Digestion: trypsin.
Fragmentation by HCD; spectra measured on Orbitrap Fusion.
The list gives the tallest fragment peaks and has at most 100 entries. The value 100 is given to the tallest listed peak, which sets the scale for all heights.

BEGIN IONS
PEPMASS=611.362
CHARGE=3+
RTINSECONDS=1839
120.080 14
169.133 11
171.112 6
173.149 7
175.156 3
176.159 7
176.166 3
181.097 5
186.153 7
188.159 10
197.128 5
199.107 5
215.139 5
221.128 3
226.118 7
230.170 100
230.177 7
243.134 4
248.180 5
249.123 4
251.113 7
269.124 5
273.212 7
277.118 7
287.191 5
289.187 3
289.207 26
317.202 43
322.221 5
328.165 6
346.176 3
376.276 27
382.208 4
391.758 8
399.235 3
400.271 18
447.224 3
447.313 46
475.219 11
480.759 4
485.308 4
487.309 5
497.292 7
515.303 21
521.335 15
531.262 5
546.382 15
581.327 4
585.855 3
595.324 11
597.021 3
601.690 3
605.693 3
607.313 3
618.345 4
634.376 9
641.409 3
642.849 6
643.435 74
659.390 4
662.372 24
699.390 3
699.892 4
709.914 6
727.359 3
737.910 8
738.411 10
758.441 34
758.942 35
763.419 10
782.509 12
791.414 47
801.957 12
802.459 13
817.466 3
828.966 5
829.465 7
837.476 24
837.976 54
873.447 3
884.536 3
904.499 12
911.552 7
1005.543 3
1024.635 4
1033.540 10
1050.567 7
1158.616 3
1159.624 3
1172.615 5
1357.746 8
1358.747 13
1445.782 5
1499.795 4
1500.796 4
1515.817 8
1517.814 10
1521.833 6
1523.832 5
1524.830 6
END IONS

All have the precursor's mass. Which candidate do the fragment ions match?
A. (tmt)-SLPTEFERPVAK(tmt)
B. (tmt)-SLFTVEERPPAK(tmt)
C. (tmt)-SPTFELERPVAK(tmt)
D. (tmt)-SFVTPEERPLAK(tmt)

The answer is C. The b and y ions that match come to 11 for A, 5 for B, 18 for C and 4 for D.

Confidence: near certain, 99%
Peak assignments: 230.170 intact tag | 643.435 y(4)+ | 791.414 b(5)+ | 447.313 y(2)+ | 317.202 b(1)+ | 758.942 y(11)++ M+1 | 758.441 y(11)++ | 376.276 y(1)+ | 289.207 a(1)+ | 662.372 b(4)+ | 515.303 b(3)+ | 400.271 y(5)++ | 546.382 y(3)+ | 521.335 y(7)++ | 120.080 F immonium | 782.509 y(5)-NH3+ | 904.499 b(6)+ | 475.219 int(PTFE) | 595.324 b(8)++ | 169.133 int(PV-CO) | 763.419 a(5)+ | 1033.540 b(7)+ | 634.376 a(4)+ | 391.758 y(5)-NH3++ | 277.118 int(FE) | 497.292 b(3)-H2O+ | 911.552 y(6)-NH3+ | 328.165 int(PTF-H2O) | 171.112 int(VA) | 709.914 y(10)++ | 215.139 int(EL-CO) | 197.128 int(PV) | 322.221 y(4)++ | 487.309 a(3)+ | 1172.615 b(8)-NH3+ | 199.107 int(PT) | 181.097 int(PT-H2O) | 243.134 int(EL) | 659.390 y(9)++ | 249.123 int(TF) | 1024.635 y(7)-NH3+ | 399.235 int(LER) | 585.855 y(8)++ | 221.128 int(TF-CO) | 346.176 int(PTF) | 1005.543 a(7)+